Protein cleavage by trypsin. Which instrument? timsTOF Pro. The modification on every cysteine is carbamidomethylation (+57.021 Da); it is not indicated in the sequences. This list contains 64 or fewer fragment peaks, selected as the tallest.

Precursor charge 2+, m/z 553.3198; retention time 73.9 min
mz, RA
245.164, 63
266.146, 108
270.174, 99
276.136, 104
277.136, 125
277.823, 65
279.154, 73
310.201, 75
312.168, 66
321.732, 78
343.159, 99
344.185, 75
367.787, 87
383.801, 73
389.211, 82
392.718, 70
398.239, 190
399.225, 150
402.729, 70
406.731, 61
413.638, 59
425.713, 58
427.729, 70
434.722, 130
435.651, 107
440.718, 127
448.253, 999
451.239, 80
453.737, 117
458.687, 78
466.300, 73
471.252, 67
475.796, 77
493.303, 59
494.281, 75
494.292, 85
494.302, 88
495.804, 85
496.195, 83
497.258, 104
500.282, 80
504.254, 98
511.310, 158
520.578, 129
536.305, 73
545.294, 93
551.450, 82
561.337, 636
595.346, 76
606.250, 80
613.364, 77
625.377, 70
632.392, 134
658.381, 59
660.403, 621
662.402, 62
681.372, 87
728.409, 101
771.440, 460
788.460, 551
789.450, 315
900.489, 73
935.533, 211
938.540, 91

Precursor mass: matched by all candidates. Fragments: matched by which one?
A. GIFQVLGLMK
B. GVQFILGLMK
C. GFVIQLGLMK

Option A. Ion matches (b and y): 6 for A, 3 for B and 3 for C.

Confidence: 0.99
Peak assignments:
389.211  int IFQ
448.253  y(4)
545.294  b(5)
561.337  y(5)
658.381  b(6)
660.403  y(6)
771.440  y(7)-NH3
788.460  y(7)
935.533  y(8)